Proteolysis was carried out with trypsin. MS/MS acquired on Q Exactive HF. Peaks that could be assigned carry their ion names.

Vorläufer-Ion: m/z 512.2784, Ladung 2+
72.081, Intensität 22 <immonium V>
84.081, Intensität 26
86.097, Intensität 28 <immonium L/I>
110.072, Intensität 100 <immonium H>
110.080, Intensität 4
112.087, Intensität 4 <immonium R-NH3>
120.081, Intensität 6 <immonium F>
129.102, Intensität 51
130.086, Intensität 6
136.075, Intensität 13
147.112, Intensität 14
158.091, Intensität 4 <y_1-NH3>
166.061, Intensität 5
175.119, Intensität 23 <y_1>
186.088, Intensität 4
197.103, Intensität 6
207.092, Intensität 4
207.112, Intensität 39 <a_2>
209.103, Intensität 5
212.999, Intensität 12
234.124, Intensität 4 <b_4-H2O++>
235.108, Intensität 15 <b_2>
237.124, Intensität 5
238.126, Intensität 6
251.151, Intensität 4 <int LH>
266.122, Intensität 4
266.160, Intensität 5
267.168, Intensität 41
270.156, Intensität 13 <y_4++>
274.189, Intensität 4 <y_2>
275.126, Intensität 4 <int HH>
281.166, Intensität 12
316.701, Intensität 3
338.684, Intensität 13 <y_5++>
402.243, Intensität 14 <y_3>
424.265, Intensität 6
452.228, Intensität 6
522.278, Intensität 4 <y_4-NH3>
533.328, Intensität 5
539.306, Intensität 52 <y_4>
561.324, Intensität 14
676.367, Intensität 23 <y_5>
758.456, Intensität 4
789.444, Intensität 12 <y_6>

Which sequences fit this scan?
SFLHHQVR [99%]

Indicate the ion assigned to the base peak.
The signal at m/z 110.072 corresponds to immonium H, namely the immonium ion of histidine.

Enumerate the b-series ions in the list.
b2.

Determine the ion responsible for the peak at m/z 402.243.
The ion at m/z 402.243 is y_3, corresponding to the last 3 residues (QVR), charge 1+.

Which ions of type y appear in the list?
y1, y2, y3, y4, y5 and y6.